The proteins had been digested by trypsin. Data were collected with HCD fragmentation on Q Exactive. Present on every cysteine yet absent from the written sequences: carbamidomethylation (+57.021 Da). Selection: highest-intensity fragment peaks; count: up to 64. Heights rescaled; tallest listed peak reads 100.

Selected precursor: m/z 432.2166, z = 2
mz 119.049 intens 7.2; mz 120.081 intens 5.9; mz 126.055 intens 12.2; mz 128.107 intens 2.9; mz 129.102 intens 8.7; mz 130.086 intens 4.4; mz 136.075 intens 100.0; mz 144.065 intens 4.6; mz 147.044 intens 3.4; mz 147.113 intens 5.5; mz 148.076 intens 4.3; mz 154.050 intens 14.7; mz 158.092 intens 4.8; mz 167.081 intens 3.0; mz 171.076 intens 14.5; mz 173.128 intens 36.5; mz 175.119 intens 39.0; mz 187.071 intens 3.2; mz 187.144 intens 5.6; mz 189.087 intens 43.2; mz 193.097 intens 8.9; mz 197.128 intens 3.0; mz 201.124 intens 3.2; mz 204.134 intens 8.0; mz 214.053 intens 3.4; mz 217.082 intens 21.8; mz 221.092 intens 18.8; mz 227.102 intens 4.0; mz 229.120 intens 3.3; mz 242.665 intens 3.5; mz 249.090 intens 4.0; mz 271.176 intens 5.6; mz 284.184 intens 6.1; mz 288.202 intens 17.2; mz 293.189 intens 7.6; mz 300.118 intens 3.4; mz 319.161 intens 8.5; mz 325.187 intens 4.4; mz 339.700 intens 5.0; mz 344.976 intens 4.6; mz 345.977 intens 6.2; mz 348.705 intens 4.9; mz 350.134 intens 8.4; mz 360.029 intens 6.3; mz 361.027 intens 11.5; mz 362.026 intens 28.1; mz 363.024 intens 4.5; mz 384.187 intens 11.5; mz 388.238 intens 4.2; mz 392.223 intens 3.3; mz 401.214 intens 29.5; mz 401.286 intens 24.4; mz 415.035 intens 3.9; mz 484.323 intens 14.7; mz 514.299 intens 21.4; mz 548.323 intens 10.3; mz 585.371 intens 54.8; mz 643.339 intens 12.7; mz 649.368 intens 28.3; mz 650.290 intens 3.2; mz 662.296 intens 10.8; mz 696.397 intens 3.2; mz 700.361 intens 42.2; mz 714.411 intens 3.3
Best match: YGELPER
Confidence: 99%
Next best: none
Modified residues: none
Cleavages seen: 5 of 6
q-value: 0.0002
Precursor neutral mass: 862.419 Da
Order taken from the database: P5-E6
Annotation:
  136.075 Y immonium
  700.361 y6
  175.119 y1
  401.214 y3
  514.299 y4
  221.092 b2
  643.339 y5
  384.187 y3-NH3
  193.097 a2
  350.134 b3
  158.092 y1-NH3